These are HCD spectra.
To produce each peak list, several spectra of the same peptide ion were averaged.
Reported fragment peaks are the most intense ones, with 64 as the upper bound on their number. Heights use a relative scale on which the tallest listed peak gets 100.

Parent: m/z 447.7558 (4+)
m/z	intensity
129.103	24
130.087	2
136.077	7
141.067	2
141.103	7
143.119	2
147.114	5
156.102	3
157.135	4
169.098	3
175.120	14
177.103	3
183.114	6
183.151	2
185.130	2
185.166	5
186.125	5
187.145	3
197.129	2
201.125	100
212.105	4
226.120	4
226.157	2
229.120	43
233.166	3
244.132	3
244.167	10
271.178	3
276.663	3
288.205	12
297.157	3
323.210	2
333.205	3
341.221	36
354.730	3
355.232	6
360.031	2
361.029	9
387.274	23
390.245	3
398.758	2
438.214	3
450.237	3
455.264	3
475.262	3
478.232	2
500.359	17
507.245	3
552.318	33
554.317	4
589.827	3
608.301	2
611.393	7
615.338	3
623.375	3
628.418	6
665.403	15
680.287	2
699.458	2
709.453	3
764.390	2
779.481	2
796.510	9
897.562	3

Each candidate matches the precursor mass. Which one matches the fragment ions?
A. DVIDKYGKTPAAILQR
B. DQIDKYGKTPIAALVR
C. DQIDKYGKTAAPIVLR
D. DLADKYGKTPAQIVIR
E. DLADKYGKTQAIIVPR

The answer is D. Matched b and y ions per candidate: 2 for A, 2 for B, 4 for C, 11 for D and 7 for E.

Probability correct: 99%
Assigned peaks: {"immonium Y": 136.077, "internal PA-CO": 141.103, "internal LA-CO": 157.135, "internal PA": 169.098, "y1": 175.120, "internal LA": 185.130, "internal GK": 186.125, "a2": 201.125, "b2": 229.120, "internal DK": 244.132, "y2-NH3": 271.178, "y2": 288.205, "internal PAQ": 297.157, "internal QIV": 341.221, "y3": 387.274, "y7-NH3++": 390.245, "y7++": 398.758, "internal YGKT": 450.237, "internal ADKY": 478.232, "y4": 500.359, "y5-NH3": 611.393, "y11++": 623.375, "y5": 628.418, "y6": 699.458, "y7-NH3": 779.481, "y7": 796.510, "y8": 897.562}